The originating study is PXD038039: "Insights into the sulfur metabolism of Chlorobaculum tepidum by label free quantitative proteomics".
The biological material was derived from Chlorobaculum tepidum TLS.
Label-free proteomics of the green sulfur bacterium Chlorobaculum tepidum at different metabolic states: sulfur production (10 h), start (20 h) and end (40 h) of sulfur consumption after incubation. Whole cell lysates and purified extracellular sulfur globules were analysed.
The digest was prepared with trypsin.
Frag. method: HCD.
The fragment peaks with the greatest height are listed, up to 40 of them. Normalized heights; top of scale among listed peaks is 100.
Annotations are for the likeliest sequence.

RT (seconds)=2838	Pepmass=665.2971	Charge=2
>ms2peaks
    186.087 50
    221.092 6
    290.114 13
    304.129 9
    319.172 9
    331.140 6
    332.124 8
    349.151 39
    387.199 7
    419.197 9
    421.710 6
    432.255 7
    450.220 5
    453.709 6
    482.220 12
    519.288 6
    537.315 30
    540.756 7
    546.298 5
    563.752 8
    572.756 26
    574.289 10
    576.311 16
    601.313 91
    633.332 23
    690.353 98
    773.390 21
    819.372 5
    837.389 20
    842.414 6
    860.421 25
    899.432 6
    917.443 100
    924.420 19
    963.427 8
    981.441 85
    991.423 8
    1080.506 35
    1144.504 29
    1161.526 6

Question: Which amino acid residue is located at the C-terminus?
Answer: That is serine (S).

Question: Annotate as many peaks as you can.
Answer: {"917.44": "y11-64", "690.35": "y8", "981.44": "y11", "186.09": "b2", "349.15": "b3", "1080.51": "y12-64", "1144.50": "y12", "572.76": "y12(2+)", "860.42": "y10-64", "633.33": "y7", "773.39": "y9-64", "837.39": "y9", "924.42": "y10", "576.31": "y6", "482.22": "y11-18(2+)", "419.20": "y9(2+)", "319.17": "y3", "332.12": "b3-17", "563.75": "y12-18(2+)", "963.43": "y11-18", "540.76": "y12-64(2+)", "387.20": "y9-64(2+)", "432.26": "y4", "453.71": "y10-18(2+)", "221.09": "int YG", "331.14": "b3-18", "519.29": "y5", "819.37": "y9-18"}

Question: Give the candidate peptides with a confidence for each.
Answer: NAYGSM[+15.9949]GGGSLRGS, 0.99

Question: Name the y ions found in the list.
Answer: y3, y4, y5, y6, y7, y8, y9, y10, y11 and y12.